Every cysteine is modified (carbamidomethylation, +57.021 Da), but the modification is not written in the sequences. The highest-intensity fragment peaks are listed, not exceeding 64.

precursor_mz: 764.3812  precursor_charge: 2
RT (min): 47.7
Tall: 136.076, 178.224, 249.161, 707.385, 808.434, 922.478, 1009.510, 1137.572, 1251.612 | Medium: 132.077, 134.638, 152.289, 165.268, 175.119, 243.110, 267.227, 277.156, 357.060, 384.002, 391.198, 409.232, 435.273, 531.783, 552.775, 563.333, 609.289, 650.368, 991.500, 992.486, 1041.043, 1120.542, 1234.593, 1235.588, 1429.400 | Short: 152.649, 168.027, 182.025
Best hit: YLNQSNTGSQFLR
Match probability: 99%
Other contenders: none
Elemental formula: C66H102N20O22
Precursor error: +0.1 ppm
Explained intensity: 72%
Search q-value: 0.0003
Taxon: Plasmodium berghei
Order not shown by the fragments: Y1-L2, F11-L12
Ions assigned: 136.076 [Imm-Y] | 175.119 [y1+] | 243.110 [int. NQ] | 249.161 [a2+] | 277.156 [b2+] | 391.198 [b3+] | 435.273 [y3+] | 563.333 [y4+] | 650.368 [y5+] | 707.385 [y6+] | 808.434 [y7+] | 922.478 [y8+] | 991.500 [y9-H2O+] | 992.486 [y9-NH3+] | 1009.510 [y9+] | 1120.542 [y10-NH3+] | 1137.572 [y10+] | 1234.593 [y11-NH3+] | 1235.588 [y11-NH3+ 13C] | 1251.612 [y11+]

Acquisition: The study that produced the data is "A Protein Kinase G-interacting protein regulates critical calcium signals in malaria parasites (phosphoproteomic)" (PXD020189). This sample is of Plasmodium berghei ANKA origin. Recorded for this sample: strain: ANKA. Proteolysis: trypsin. Data acquired on Orbitrap Fusion Lumos.